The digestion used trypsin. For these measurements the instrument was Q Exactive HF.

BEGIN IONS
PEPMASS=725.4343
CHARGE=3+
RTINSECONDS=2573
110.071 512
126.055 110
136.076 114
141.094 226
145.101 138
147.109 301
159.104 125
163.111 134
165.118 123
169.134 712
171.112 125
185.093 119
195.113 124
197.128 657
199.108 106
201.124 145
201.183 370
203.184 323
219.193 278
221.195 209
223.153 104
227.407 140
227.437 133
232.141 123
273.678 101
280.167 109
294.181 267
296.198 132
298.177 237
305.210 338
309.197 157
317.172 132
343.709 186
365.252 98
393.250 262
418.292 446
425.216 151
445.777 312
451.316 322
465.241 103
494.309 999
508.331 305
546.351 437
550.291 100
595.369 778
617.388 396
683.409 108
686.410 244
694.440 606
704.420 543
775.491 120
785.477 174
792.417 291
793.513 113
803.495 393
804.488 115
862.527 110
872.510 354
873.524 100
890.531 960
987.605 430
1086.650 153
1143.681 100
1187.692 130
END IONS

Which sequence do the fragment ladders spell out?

The 3+ precursor ion, m/z 725.4343, has neutral mass 2173.281 Da.

y ions in order from the C-terminus, measured from water plus a proton (19.018):
y1 451.316: +432.298 = K(+304.21)
y2 508.331: +57.015 = G
y3 595.369: +87.038 = S
y4 694.440: +99.071 = V
y5 793.513: +99.073 = V
y7 987.605: +194.092 = possibly G + H, or P + P
Beyond the last y ion, up to the whole peptide (MH+): 1186.68 = residues not identified by this step

For the b series, read from the N-terminus and start from a proton (1.007):
b1 418.292: +417.285 = L/I with the terminal +304.21
b2 546.351: +128.059 = Q
b3 617.388: +71.037 = A
b4 704.420: +87.032 = S
b5 803.495: +99.075 = V
b6 890.531: +87.036 = S
b8 1086.650: +196.119 = possibly P + V
b9 1187.692: +101.042 = T

Together the steps give (itraq8)-LQASVS<196.119>T<194.092>VVSGK(itraq8), with each open stretch written as its mass. Leu and Ile weigh the same, so both are written L.

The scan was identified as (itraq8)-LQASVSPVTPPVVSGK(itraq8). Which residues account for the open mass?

- PV: calculated 196.121, observed 196.119
- PP: calculated 194.106, observed 194.092
Total: 2173.293 Da calculated, 2173.281 Da from the precursor.

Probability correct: 0.99
Identified fragments: 169.134 = int(PV-CO); 171.112 = int(TP-CO); 185.093 = int(SP); 195.113 = int(PP); 197.128 = int(PV); 199.108 = int(TP); 201.124 = int(VT); 294.181 = int(PPV); 296.198 = int(PVV); 298.177 = int(PVT); 305.210 = tag ion; 393.250 = int(PPVV); 418.292 = b1; 445.777 = y6^2; 451.316 = y1; 494.309 = y7^2; 508.331 = y2; 546.351 = b2; 595.369 = y3; 617.388 = b3; 686.410 = y11^2; 694.440 = y4; 704.420 = b4; 775.491 = y5-H2O; 785.477 = b5-H2O; 793.513 = y5; 803.495 = b5; 862.527 = a6; 872.510 = b6-H2O; 873.524 = y6-NH3; 890.531 = b6; 987.605 = y7; 1086.650 = b8; 1187.692 = b9